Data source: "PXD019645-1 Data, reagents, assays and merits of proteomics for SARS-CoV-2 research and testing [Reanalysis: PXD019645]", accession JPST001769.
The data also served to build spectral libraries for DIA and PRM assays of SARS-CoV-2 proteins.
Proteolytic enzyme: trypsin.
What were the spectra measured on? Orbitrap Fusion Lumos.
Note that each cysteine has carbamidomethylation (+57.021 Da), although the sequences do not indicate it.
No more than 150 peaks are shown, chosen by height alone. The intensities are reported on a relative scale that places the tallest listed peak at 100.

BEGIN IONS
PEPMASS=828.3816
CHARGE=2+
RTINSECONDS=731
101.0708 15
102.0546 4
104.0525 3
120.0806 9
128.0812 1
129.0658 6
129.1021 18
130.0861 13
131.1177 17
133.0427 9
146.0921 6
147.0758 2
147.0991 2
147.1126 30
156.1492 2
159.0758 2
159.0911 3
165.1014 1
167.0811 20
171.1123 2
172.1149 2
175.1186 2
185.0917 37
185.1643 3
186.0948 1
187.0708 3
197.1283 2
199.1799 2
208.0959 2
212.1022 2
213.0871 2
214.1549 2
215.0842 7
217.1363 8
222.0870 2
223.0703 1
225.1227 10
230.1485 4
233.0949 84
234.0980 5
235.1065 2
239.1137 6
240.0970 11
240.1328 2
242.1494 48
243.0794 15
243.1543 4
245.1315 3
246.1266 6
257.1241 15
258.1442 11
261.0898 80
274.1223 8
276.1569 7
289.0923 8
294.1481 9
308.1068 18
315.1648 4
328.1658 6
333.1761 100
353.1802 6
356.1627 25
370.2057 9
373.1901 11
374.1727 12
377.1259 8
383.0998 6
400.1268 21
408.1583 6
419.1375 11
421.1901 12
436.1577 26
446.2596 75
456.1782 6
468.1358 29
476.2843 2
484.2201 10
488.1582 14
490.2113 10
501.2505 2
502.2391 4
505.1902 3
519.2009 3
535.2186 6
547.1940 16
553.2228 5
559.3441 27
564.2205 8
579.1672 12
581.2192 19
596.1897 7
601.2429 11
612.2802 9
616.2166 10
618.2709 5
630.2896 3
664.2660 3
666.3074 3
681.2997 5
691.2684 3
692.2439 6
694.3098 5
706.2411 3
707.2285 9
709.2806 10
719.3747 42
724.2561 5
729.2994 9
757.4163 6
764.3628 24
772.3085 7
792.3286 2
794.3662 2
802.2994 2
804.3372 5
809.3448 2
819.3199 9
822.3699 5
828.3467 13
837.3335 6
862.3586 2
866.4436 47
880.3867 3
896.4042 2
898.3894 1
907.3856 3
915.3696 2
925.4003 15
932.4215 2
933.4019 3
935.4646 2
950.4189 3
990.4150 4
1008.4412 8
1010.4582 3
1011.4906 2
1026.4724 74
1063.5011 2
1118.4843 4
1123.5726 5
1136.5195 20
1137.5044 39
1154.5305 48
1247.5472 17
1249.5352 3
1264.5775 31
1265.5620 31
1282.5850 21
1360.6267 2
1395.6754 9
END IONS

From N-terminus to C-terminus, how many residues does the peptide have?
Peptide length = 13 residues.

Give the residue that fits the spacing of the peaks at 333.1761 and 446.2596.
A gap of 113.0835 fits leucine or isoleucine (L/I), residue mass 113.0841.

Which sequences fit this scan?
EMLQQCFCIIGEK [0.99]

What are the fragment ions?
333.1761 -> y3; 233.0949 -> a2; 261.0898 -> b2; 446.2596 -> y4; 1026.4724 -> y8; 1154.5305 -> y9; 242.1494 -> internal LQ; 866.4436 -> y7; 719.3747 -> y6; 1137.5044 -> y9-NH3; 1264.5775 -> y10-H2O; 1265.5620 -> y10-NH3; 147.1126 -> y1; 468.1358 -> internal CFC; 559.3441 -> y5; 356.1627 -> b3-H2O; 1282.5850 -> y10; 1136.5195 -> y9-H2O; 581.2192 -> internal CFCI; 308.1068 -> internal CF; 129.1021 -> y1-H2O; 101.0708 -> Q immonium; 243.0794 -> b2-H2O; 257.1241 -> internal QQ; 130.0861 -> y1-NH3; 374.1727 -> b3; 421.1901 -> internal FCI; 258.1442 -> y2-H2O; 373.1901 -> internal MLQ; 484.2201 -> b4-H2O; 133.0427 -> C(cam) immonium; 612.2802 -> b5-H2O; 1395.6754 -> y11; 120.0806 -> F immonium; 370.2057 -> internal LQQ; 564.2205 -> internal QQCF; 274.1223 -> internal CI; 217.1363 -> internal ML-CO; 772.3085 -> b6-H2O; 276.1569 -> y2; 246.1266 -> internal CI-CO; 234.0980 -> a2 13C; 102.0546 -> a1; 315.1648 -> y3-H2O; 243.1543 -> internal LQ 13C; 245.1315 -> internal ML; 630.2896 -> b5; 187.0708 -> internal GE; 104.0525 -> M immonium; 501.2505 -> internal MLQQ; 159.0758 -> internal GE-CO; 214.1549 -> internal LQ-CO; 171.1123 -> internal IG

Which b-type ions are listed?
b2, b3 and b5.

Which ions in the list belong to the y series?
y1, y2, y3, y4, y5, y6, y7, y8, y9, y10 and y11.

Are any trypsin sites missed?
Missed sites: 0.